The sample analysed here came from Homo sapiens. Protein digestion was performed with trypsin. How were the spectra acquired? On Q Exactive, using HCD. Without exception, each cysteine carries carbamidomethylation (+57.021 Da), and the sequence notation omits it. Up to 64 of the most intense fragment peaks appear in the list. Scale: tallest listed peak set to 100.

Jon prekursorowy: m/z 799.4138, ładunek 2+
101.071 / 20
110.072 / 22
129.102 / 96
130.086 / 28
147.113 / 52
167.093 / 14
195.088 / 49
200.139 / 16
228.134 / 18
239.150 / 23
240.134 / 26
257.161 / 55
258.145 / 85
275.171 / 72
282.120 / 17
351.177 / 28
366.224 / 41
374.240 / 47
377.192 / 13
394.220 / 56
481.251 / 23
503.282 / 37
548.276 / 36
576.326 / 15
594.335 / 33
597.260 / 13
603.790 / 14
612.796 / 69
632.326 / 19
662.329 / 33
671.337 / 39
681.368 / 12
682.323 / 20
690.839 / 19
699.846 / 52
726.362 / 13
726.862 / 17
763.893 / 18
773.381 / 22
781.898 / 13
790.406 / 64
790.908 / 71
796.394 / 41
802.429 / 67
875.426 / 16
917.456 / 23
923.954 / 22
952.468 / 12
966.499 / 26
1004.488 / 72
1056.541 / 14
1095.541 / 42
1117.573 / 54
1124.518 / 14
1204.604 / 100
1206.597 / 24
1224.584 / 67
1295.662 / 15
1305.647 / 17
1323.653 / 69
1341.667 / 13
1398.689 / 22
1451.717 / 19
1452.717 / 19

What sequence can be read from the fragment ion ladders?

A neutral mass of 1596.813 Da follows from the precursor at m/z 799.4138 with charge 2+.

For the y series, read from the C-terminus and start from water plus a proton (19.018):
y1 147.113: +128.095 = K
y2 275.171: +128.058 = Q
y3 374.240: +99.069 = V
y4 503.282: +129.042 = E
y5 632.326: +129.044 = E
y7 802.429: +170.103 = a gap consistent with A + V, or G + L/I
y8 917.456: +115.027 = D
y9 1004.488: +87.032 = S
y10 1117.573: +113.085 = L/I
y11 1204.604: +87.031 = S
y12 1341.667: +137.063 = H
y13 1398.689: +57.022 = G
The whole peptide (MH+) lies 199.13 above the last y ion, matching a gap consistent with A + K

b series, read from the N-terminus, beginning at a proton (1.007):
b2 200.139: +199.132 = a gap consistent with A + K
b3 257.161: +57.022 = G
b4 394.220: +137.059 = H
b5 481.251: +87.031 = S
b6 594.335: +113.084 = L/I
b7 681.368: +87.033 = S
b8 796.394: +115.026 = D
b10 966.499: +170.105 = a gap consistent with A + V, or G + L/I
b11 1095.541: +129.042 = E
b12 1224.584: +129.043 = E
b13 1323.653: +99.069 = V
b14 1451.717: +128.064 = Q
How far from the last b ion to MH+ minus water? 128.09 = K

What the steps support is {199.132}GHSLSD{170.105}EEVQK; they leave the rest open. Read L as L or I.

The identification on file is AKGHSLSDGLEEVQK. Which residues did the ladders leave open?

199.132 Da is AK, whose residues add up to 199.132.
170.105 Da is GL, whose residues add up to 170.106.
The whole peptide comes to 1596.811 Da, against 1596.813 measured.

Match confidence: 99%
Peak annotations:
101.071: Q immonium
110.072: H immonium
129.102: y(1)-H2O
130.086: y(1)-NH3
147.113: y(1)
167.093: internal GH-CO
195.088: internal GH
200.139: b(2)
228.134: internal VQ
239.150: b(3)-H2O
240.134: b(3)-NH3
257.161: b(3)
258.145: y(2)-NH3
275.171: y(2)
282.120: internal GHS
366.224: a(4)
374.240: y(3)
377.192: b(4)-NH3
394.220: b(4)
481.251: b(5)
503.282: y(4)
548.276: b(11)++
576.326: b(6)-H2O
594.335: b(6)
603.790: b(12)-H2O++
612.796: b(12)++
632.326: y(5)
662.329: b(13)++
671.337: y(12)++
681.368: b(7)
690.839: y(13)-H2O++
699.846: y(13)++
726.362: b(14)++
726.862: b(14)++ M+1
763.893: y(14)++
790.406: parent-H2O++
790.908: parent-H2O++ M+1
796.394: b(8)
802.429: y(7)
917.456: y(8)
966.499: b(10)
1004.488: y(9)
1095.541: b(11)
1117.573: y(10)
1204.604: y(11)
1224.584: b(12)
1295.662: a(13)
1305.647: b(13)-H2O
1323.653: b(13)
1341.667: y(12)
1398.689: y(13)
1451.717: b(14)
1452.717: b(14) M+1